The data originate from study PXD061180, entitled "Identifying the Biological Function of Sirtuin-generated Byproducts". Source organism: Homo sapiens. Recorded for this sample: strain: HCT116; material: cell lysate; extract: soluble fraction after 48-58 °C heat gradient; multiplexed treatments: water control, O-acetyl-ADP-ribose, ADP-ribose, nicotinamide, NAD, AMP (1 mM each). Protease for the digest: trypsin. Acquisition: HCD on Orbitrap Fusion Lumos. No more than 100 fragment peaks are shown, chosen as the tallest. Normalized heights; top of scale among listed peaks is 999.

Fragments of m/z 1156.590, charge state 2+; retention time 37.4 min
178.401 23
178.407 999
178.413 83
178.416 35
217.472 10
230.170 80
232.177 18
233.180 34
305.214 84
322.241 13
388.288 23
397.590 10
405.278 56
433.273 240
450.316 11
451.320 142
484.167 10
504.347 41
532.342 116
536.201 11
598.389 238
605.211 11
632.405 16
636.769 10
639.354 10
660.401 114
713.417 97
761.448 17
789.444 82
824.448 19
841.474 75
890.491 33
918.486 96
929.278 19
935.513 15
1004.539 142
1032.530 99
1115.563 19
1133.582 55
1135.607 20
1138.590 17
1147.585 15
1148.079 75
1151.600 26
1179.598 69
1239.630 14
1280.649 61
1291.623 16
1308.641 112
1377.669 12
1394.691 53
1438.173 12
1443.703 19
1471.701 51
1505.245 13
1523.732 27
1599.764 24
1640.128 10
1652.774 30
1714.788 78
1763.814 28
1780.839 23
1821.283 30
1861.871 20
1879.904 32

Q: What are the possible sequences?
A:
#1 (tmtpro)-QVQEENFEYQDFK(tmtpro) | 99%

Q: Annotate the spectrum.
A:
* 433.27 = b1
* 598.39 = y2
* 1004.54 = y5
* 451.32 = y1
* 532.34 = b2
* 660.40 = b3
* 1308.64 = b8
* 1032.53 = b6
* 713.42 = y3
* 918.49 = b5
* 305.21 = intact tag
* 789.44 = b4
* 1714.79 = b11
* 1148.08 = precursor-17^2
* 841.47 = y4
* 1179.60 = b7
* 1280.65 = y7
* 405.28 = a1
* 1133.58 = y6
* 1394.69 = y8
* 1471.70 = b9
* 504.35 = a2
* 890.49 = a5
* 1879.90 = y12
* 1652.77 = y10
* 1763.81 = y11-17
* 1523.73 = y9
* 1151.60 = a7
* 1599.76 = b10
* 1780.84 = y11
* 1861.87 = b12
* 824.45 = y4-17
* 1115.56 = y6-18
* 1443.70 = a9
* 761.45 = a4
* 632.41 = a3
* 1291.62 = b8-17
* 1147.59 = precursor-18^2
* 1377.67 = y8-17
* 536.20 = int. EYQD

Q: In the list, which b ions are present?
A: b1, b2, b3, b4, b5, b6, b7, b8, b9, b10, b11 and b12.

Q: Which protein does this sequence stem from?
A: Kinesin-like protein KIF14 (KIF14, Q15058), residues 1482 to 1494.